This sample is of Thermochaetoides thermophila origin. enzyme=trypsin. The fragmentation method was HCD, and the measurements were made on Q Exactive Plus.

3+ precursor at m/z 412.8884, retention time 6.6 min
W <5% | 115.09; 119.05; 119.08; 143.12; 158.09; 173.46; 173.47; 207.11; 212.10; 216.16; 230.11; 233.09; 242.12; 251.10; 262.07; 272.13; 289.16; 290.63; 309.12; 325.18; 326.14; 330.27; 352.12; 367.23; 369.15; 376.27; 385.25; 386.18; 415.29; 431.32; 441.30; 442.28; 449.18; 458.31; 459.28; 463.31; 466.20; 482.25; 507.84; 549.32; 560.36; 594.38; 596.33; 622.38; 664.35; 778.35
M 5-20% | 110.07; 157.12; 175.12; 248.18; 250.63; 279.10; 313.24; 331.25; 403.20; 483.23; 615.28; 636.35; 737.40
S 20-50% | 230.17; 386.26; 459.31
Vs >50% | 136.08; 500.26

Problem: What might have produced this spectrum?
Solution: TK[TMT6plex]YDPNNR, probability 99%

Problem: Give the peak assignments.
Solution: imm(Y) 136.08, y1-NH3+ 158.09, y1+ 175.12, int. PN 212.10, cleaved tag 230.17, y4-NH3++ 242.12, y4++ 250.63, int. YD-CO 251.10, y2-NH3+ 272.13, int. YD 279.10, y2+ 289.16, int. PNN 326.14, y3-NH3+ 386.18, y3+ 403.20, a2+ 431.32, b2-H2O+ 441.30, b2-NH3+ 442.28, b2+ 459.31, y4-H2O+ 482.25, y4-NH3+ 483.23, y4+ 500.26, a3+ 594.38, y5+ 615.28, b3+ 622.38, int. K[TMT6plex]YD 636.35, b4+ 737.40, y6+ 778.35

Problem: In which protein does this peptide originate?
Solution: Putative FAD binding protein (CTHT_0046740, G0S9Q6, Chaetomium thermophilum), residues 499 to 506.

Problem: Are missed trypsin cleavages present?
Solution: Count: 1. Location: after K2.

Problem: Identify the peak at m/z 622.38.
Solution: m/z 622.38 is due to b3+, that is, the first 3 residues (TKY), charge 1+.